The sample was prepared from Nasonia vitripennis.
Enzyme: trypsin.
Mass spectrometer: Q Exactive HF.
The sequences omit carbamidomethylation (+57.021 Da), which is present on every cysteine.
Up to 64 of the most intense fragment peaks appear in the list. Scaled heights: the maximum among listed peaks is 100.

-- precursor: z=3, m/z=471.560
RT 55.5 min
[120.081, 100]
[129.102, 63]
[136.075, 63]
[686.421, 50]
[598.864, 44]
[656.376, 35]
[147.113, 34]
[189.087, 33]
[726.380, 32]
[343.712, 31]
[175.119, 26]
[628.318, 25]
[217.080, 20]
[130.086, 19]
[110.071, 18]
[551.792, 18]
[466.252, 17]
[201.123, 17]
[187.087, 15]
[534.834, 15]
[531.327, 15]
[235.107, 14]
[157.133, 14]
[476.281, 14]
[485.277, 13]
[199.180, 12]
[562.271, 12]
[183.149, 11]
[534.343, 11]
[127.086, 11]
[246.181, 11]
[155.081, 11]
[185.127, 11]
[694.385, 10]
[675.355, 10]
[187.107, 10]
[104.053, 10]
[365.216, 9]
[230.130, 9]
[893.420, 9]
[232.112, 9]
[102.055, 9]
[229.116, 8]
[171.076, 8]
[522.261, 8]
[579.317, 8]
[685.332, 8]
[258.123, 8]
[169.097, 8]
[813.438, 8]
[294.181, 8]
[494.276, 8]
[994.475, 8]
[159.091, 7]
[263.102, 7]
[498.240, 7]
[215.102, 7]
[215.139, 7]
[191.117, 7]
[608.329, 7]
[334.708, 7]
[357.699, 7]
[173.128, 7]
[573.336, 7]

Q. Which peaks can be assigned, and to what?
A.
  104.053 Imm-M
  110.071 Imm-H
  120.081 Imm-F
  136.075 Imm-Y
  175.119 y1
  235.107 a2
  263.102 b2
  562.271 y4
  675.355 y5
  893.420 y7
  994.475 y8

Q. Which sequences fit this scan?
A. FDGVTSMLYHSR
Confidence: 99%